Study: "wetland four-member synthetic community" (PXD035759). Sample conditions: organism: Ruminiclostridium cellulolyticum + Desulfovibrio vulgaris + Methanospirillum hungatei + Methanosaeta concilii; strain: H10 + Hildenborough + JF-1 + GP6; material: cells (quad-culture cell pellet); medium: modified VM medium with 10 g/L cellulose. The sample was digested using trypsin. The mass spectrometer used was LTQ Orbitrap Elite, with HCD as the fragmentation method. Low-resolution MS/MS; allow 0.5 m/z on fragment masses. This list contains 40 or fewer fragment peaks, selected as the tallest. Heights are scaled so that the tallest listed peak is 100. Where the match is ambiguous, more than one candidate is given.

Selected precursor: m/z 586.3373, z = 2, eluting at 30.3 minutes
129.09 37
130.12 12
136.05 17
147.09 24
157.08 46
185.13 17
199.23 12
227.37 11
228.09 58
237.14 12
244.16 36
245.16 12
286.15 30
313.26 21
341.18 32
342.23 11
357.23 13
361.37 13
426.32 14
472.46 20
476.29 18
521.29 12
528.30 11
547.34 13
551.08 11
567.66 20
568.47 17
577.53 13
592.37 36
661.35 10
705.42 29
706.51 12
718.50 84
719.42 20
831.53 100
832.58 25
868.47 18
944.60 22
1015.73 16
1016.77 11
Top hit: GVAILGNGELTK
Est. probability: 99%
Modified residues: none; Elemental formula: C51H90N14O17; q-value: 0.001; Taxon: Ruminiclostridium cellulolyticum; Residues whose order the peaks leave open: G1-V2, G8-E9, L10-T11
Marked peaks:
y1: 147.09
y3: 361.37
y5: 547.34
y6: 661.35
y7: 718.50
y8: 831.53
y9: 944.60
y10: 1015.73
b2: 157.08
b3: 228.09
b4: 341.18
a2: 129.09
a4: 313.26
a5: 426.32
prec-18^2: 577.53
y7 13C: 719.42
y8 13C: 832.58
y10 13C: 1016.77